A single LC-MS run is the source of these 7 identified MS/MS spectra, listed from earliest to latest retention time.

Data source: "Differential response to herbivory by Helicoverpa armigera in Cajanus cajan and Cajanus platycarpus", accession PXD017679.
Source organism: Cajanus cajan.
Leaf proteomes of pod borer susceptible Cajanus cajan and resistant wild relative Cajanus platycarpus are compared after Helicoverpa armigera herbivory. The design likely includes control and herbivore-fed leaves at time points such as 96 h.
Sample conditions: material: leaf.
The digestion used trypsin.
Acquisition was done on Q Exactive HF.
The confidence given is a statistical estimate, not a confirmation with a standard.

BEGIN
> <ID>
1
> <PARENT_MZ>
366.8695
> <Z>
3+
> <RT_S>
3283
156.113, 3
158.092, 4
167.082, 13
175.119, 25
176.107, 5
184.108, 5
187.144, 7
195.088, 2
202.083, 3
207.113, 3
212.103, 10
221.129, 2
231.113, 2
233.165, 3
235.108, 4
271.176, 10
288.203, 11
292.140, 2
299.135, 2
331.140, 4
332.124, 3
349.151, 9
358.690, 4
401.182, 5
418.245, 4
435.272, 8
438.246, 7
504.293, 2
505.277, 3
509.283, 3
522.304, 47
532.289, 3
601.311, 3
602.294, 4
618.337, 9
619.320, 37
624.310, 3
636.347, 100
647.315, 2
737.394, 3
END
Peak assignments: 438.246: y(4) | 509.283: y(5) | 624.310: y(6) | 737.394: y(7) | 231.113: b(2)-H2O | 221.129: a(2)
Likeliest peptide: FTILDAPGHK
Confidence: 0.90
Elemental formula: C51H79N13O14 | Calculated mass: 1097.5869 Da | Share of listed intensity explained: 5% | Residues the ladder does not order: F1-I3, P7-K10

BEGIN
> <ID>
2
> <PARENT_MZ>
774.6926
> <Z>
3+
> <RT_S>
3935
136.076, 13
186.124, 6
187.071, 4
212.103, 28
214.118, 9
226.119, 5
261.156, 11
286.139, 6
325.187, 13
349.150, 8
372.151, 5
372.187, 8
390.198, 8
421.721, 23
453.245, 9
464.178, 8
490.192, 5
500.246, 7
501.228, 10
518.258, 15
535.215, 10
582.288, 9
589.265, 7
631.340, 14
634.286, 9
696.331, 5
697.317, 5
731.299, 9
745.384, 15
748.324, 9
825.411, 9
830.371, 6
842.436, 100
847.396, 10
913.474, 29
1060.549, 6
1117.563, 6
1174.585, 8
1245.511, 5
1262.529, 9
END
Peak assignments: 261.156: y(2) | 390.198: y(3) | 518.258: y(4) | 631.340: y(5) | 745.384: y(6) | 842.436: y(7) | 421.721: y(7)++ | 913.474: y(8) | 1060.549: y(9) | 1117.563: y(10) | 1174.585: y(11) | 349.150: b(3) | 464.178: b(4) | 535.215: b(5) | 634.286: b(6) | 748.324: b(7) | 847.396: b(8) | 1262.529: b(13) | 372.187: y(3)-H2O | 500.246: y(4)-H2O | 501.228: y(4)-NH3 | 825.411: y(7)-NH3 | 731.299: b(7)-NH3 | 830.371: b(8)-NH3 | 1245.511: b(13)-NH3 | 186.124: int VN-CO | 187.071: int DA | 212.103: int PN | 214.118: int VN | 286.139: int DAV | 325.187: int PNI | 372.151: int QEN | 453.245: int PNIQ | 582.288: int PNIQE | 696.331: int PNIQEN | 136.076: immonium Y
Likeliest peptide: YGQDAVNVGDEGGFAPNIQENK
Confidence: 0.99
Elemental formula: C99H148N28O37 | Calculated mass: 2321.0560 Da | Share of listed intensity explained: 95% | Residues the ladder does not order: Y1-Q3, G9-E11, N21-K22

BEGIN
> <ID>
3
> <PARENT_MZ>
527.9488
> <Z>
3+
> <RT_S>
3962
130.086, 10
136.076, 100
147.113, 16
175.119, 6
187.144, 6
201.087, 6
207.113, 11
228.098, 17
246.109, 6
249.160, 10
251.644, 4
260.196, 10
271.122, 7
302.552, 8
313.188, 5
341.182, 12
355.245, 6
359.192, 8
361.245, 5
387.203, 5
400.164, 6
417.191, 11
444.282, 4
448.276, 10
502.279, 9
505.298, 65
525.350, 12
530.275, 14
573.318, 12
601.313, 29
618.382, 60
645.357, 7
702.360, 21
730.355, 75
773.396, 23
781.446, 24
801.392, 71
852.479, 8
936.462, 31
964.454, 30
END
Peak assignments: 147.113: y(1) | 260.196: y(2) | 361.245: y(3) | 448.276: y(4) | 505.298: y(5) | 618.382: y(6) | 781.446: y(7) | 852.479: y(8) | 417.191: b(3) | 530.275: b(4) | 601.313: b(5) | 730.355: b(6) | 801.392: b(7) | 964.454: b(8) | 130.086: y(1)-NH3 | 271.122: b(2)-NH3 | 400.164: b(3)-NH3 | 502.279: a(4) | 573.318: a(5) | 702.360: a(6) | 773.396: a(7) | 936.462: a(8) | 201.087: int AE | 228.098: int GST-H2O | 246.109: int GST | 359.192: int LGST | 136.076: immonium Y
Likeliest peptide: MREIAEAYLGSTIK
Confidence: 0.99
Elemental formula: C69H116N18O22S | Calculated mass: 1580.8232 Da | Share of listed intensity explained: 88% | Residues the ladder does not order: M1-E3

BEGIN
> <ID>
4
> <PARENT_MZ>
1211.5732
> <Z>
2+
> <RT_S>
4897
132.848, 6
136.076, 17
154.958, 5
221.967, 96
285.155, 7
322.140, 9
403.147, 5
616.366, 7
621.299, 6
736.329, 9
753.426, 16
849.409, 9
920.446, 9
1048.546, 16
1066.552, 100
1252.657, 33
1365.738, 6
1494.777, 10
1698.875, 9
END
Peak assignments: 616.366: y(6) | 753.426: y(7) | 1066.552: y(10) | 1252.657: y(12) | 1365.738: y(13) | 1494.777: y(14) | 1698.875: y(16) | 322.140: b(3) | 1048.546: y(10)-H2O | 403.147: int TGED | 621.299: int PSEHGL | 136.076: immonium Y
Likeliest peptide: TGYTGEDGFEISVPSEHGLDLAK
Confidence: 0.90
Elemental formula: C106H160N26O39 | Calculated mass: 2421.1336 Da | Share of listed intensity explained: 62% | Residues the ladder does not order: T1-Y3, T4-D7, G8-F9, S12-V13, P14-E16, G18-K23

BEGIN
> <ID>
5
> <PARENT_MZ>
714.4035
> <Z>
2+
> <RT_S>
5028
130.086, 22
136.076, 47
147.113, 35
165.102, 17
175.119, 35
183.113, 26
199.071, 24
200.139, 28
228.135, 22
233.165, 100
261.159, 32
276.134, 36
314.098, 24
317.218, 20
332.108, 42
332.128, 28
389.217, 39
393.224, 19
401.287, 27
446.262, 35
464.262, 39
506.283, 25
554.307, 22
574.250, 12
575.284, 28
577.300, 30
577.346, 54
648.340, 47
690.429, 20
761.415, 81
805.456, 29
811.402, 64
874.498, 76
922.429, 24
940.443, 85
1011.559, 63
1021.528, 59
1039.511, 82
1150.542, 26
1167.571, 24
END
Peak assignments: 175.119: y(1) | 401.287: y(3) | 761.415: y(7) | 874.498: y(8) | 1011.559: y(9) | 506.283: y(9)++ | 554.307: b(5)
Likeliest peptide: FGLVHISTGDLLR
Confidence: 0.90
Elemental formula: C65H106N18O18 | Calculated mass: 1426.7932 Da | Share of listed intensity explained: 21% | Residues the ladder does not order: F1-V4, S7-D10

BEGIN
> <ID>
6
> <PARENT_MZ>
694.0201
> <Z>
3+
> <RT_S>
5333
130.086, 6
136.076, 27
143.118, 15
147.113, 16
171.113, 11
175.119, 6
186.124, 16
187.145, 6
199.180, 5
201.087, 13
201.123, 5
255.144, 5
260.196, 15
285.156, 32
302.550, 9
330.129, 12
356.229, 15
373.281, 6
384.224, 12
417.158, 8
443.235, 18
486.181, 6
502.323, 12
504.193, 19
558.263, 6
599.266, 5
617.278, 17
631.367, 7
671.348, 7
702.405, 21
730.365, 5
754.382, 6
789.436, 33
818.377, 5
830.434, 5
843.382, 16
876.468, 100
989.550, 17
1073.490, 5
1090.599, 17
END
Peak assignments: 147.113: y(1) | 260.196: y(2) | 373.281: y(3) | 187.145: y(3)++ | 502.323: y(4) | 631.367: y(5) | 702.405: y(6) | 789.436: y(7) | 876.468: y(8) | 989.550: y(9) | 1090.599: y(10) | 171.113: b(2) | 285.156: b(3) | 384.224: b(4) | 843.382: b(9) | 130.086: y(1)-NH3 | 1073.490: b(11)-H2O | 143.118: a(2) | 356.229: a(4) | 201.087: int AE | 201.123: int IS | 330.129: int AEE | 417.158: int SAEE
Likeliest peptide: VANVESGGEFTISSAEEIIK
Confidence: 0.99
Elemental formula: C90H146N22O34 | Calculated mass: 2079.0372 Da | Share of listed intensity explained: 70% | Residues the ladder does not order: V1-A2, E5-E9

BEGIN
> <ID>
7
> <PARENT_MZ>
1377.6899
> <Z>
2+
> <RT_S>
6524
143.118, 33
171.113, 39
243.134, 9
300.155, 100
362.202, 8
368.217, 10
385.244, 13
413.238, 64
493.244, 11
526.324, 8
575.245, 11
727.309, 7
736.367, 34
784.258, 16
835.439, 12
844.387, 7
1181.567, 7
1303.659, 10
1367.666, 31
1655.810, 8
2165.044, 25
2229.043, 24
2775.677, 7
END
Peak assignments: 362.202: y(3) | 493.244: y(4) | 736.367: y(7) | 835.439: y(8) | 1181.567: y(11) | 1367.666: y(13) | 2229.043: y(21) | 171.113: b(2) | 300.155: b(3) | 413.238: b(4) | 526.324: b(5) | 1303.659: y(13)-CH4SO | 2165.044: y(21)-CH4SO | 143.118: a(2) | 385.244: a(4) | 243.134: int LE | 575.245: int PSENF
Likeliest peptide: GLELIPSENFTSVSVM[+15.9949]QAVGSVMTNK
Confidence: 0.90
Elemental formula: C118H196N30O41S2 | Calculated mass: 2753.3616 Da | Share of listed intensity explained: 89% | Residues the ladder does not order: G1-L2, P6-V13, S14-V15, M16-A18, G20-V22, T24-K26